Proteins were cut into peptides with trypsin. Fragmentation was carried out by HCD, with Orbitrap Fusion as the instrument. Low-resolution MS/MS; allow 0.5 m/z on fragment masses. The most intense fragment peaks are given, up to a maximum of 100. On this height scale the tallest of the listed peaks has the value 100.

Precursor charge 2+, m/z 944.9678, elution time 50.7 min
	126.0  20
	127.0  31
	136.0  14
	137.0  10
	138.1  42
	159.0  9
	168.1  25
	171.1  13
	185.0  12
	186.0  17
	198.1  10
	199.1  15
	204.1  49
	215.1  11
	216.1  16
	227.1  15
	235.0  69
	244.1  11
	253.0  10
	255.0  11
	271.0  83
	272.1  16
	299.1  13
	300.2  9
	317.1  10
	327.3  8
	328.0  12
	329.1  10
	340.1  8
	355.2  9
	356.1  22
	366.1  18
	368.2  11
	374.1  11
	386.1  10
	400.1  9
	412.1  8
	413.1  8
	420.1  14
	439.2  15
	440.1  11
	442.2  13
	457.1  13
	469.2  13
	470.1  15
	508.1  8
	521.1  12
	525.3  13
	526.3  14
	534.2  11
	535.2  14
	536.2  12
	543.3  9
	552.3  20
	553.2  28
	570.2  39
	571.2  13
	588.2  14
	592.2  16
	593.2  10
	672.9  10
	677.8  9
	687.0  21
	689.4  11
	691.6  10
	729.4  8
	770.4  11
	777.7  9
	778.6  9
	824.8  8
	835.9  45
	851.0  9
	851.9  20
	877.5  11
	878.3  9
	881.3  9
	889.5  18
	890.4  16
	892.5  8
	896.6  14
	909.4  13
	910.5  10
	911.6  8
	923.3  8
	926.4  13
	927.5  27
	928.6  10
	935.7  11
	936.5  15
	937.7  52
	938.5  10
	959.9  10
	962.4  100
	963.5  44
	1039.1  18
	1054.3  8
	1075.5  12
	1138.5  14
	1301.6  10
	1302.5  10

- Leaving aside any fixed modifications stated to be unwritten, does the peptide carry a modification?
  No modifications to list.

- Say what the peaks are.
  y2 (204.1); y4 (420.1); y5 (521.1); y6 (592.2); y9 (962.4); y10 (1075.5); y12 (1301.6); b2 (171.1); b3 (272.1); b4 (386.1); b6 (588.2); b9 (927.5); y2-H2O (186.0); b4-H2O (368.2); b5-H2O (469.2); b5-NH3 (470.1); b6-H2O (570.2); a3 (244.1); immonium W (159.0); b9 isotope (928.6); y9 isotope (963.5)

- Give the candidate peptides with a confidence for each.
  IGTNTTPEIPSWATSEGK
Reliability: 99%

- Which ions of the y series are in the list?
  y2, y4, y5, y6, y9, y10 and y12.

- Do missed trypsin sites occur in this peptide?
  Missed sites: 0.

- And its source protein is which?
  Serine/threonine-protein kinase STE11 (STE11, P23561), residues 669 to 686.

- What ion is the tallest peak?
  The peak at m/z 962.4 is y9: the last 9 residues (PSWATSEGK), charge 1+.